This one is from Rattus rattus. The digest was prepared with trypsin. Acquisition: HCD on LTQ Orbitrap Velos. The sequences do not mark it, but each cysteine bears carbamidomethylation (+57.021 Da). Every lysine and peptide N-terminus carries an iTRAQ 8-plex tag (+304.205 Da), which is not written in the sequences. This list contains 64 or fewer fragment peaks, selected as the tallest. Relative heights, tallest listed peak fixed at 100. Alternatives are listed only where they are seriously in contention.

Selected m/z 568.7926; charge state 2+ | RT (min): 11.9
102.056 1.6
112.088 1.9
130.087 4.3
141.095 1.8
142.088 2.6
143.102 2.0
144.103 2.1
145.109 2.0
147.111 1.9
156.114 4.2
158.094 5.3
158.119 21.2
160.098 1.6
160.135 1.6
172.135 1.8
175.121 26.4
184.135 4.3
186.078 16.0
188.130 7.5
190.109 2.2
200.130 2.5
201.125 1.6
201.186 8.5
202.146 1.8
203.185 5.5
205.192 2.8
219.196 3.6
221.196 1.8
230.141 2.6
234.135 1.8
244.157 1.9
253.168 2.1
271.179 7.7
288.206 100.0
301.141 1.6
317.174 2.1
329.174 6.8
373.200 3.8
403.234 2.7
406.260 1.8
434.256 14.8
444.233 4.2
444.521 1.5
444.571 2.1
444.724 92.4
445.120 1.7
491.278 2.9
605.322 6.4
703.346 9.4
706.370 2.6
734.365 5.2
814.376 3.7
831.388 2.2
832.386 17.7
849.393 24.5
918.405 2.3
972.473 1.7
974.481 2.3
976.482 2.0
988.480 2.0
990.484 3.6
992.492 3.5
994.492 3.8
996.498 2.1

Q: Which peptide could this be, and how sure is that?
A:
- EGNEDIR (confidence 99%)

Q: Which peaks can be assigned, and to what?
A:
102.056  E immonium
112.088  R-NH3 immonium
158.094  y1-NH3
175.121  y1
271.179  y2-NH3
288.206  y2
403.234  y3
406.260  a1
434.256  b1
491.278  b2
605.322  b3
703.346  y6
706.370  a4
734.365  b4
831.388  b5-H2O
849.393  b5

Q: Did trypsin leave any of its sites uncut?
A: None.

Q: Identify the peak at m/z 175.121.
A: The ion y1 accounts for m/z 175.121: the last residue (R), charge 1+.